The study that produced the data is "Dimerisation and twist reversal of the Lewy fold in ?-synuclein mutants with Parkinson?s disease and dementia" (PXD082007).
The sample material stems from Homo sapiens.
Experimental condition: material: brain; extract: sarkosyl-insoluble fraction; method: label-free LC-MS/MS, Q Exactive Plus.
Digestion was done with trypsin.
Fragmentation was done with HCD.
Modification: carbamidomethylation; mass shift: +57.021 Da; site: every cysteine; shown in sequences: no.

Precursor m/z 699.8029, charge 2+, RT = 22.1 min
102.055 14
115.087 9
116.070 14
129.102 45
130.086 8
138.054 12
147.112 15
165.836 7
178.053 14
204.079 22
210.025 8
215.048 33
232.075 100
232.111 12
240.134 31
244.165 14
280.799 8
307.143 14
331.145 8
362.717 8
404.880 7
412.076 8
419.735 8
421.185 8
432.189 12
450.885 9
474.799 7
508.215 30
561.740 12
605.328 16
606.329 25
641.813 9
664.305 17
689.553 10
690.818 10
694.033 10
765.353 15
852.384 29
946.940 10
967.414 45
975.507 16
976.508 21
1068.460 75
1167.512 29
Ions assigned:
147.112: y_1 +K
307.143: y_2 +C
421.185: y_3 +N
508.215: y_4 +S
664.305: y_6 +GV
765.353: y_7 +T
852.384: y_8 +S
967.414: y_9 +D
1068.460: y_10 +T
1167.512: y_11 +V
232.075: b_2 +AC
331.145: b_3 +V
432.189: b_4 +T
129.102: y_1-H2O
130.086: y_1-NH3
204.079: a_2
Hits: {"ACVTDSTGVSNCK": 0.99}
Elemental formula: C53H91N17O23S2 | Theoretical neutral mass: 1397.5915 Da | Precursor mass error: -0.2 ppm | Backbone bonds with an ion: 10 of 12 | Protein match: Claudin-10 (CLDN10, P78369) | Precursor neutral mass: 1397.591 Da | Residues the ladder does not order: A1-C2, G8-V9